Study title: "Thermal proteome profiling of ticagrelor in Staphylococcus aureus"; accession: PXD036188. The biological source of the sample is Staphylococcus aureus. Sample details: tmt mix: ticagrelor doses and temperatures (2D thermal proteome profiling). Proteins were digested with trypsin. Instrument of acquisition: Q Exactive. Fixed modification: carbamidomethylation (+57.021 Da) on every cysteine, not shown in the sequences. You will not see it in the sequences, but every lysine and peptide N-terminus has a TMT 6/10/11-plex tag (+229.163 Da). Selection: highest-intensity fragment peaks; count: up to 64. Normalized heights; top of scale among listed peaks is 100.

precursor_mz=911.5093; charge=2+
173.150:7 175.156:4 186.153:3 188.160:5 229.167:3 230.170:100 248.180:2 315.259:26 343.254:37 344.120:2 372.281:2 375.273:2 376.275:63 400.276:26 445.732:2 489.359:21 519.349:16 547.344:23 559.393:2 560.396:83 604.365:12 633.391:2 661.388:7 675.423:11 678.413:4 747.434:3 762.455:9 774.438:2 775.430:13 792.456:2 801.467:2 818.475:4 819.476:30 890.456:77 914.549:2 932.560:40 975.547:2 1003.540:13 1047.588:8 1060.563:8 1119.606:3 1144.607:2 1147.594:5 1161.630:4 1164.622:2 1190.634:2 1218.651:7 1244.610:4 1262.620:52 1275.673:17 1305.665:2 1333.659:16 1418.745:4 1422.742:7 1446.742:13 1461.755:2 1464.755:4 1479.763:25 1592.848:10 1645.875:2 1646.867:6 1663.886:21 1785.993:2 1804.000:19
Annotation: 376.275: y_1, 489.359: y_2, 560.396: y_3, 675.423: y_4, 762.455: y_5, 819.476: y_6, 932.560: y_7, 1047.588: y_8, 1161.630: y_9, 1218.651: y_10, 1275.673: y_11, 1422.742: y_12, 1479.763: y_13, 343.254: b_1, 400.276: b_2, 547.344: b_3, 604.365: b_4, 661.388: b_5, 775.430: b_6, 890.456: b_7, 1003.540: b_8, 1060.563: b_9, 1147.594: b_10, 1262.620: b_11, 1333.659: b_12, 1446.742: b_13, 801.467: y_6-H2O, 914.549: y_7-H2O, 1144.607: y_9-NH3, 1461.755: y_13-H2O, 1244.610: b_11-H2O, 315.259: a_1, 372.281: a_2, 519.349: a_3, 633.391: a_5, 747.434: a_6, 975.547: a_8, 1119.606: a_10, 1305.665: a_12, 1418.745: a_13, 344.120: GGND internal, 230.170: tag ion
Candidates, best first:
- LGFGGNDLGSDALK (99%)
Elemental formula: C75[13C]8H134N18[15N]2O25 | Precursor error: +0.1 ppm | Share of listed intensity explained: 88% | Neutral mass: 1821.004 Da